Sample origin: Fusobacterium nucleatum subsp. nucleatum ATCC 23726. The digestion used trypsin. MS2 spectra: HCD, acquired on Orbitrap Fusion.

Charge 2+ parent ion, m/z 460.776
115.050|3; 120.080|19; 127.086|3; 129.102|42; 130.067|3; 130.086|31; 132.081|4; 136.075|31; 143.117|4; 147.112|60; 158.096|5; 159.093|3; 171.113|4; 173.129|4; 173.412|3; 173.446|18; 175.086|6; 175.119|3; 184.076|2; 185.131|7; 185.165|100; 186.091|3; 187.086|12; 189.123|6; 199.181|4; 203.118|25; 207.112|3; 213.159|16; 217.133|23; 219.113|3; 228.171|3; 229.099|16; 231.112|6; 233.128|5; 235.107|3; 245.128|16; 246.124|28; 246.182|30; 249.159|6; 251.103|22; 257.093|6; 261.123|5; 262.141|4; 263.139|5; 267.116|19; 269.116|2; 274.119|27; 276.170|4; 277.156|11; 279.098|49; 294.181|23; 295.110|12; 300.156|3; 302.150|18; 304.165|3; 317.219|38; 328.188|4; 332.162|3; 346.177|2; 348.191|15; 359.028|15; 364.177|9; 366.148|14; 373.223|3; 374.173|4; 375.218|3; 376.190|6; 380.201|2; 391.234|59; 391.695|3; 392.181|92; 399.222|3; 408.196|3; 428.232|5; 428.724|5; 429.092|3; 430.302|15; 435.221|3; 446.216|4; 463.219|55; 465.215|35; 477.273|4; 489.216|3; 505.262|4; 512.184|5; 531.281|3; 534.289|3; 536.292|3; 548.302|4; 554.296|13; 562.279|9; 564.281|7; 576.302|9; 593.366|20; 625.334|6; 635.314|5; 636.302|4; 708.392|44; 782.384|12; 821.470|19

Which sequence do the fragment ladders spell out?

The precursor is at m/z 460.776, its charge is 2+, and its neutral mass is 919.537 Da.

y ladder from the C-terminus, baseline water + proton = 19.018:
y1 147.112: +128.094 = K
y2 246.182: +99.070 = V
y3 317.219: +71.037 = A
y4 430.302: +113.083 = L/I
y5 593.366: +163.064 = Y
y6 708.392: +115.026 = D
y7 821.470: +113.078 = L/I
MH+ exceeds the last y ion by 99.07, corresponding to V

b series, read from the N-terminus, beginning at a proton (1.007):
b2 213.159: +212.152 = a gap that could be L/I + V
b3 328.188: +115.029 = D

The peptide in the match is VLDYLAVK, at 919.538 Da by calculation. Caveat: nothing in these steps tells L from I.

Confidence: probable
Marked peaks:
147.112,y1
246.182,y2
317.219,y3
430.302,y4
593.366,y5
708.392,y6
821.470,y7
213.159,b2
328.188,b3
129.102,y1-H2O
130.086,y1-NH3
228.171,y2-H2O
185.165,a2
348.191,int YLA
392.181,int LDY
463.219,int DYLA
505.262,int LDYL
136.075,immonium Y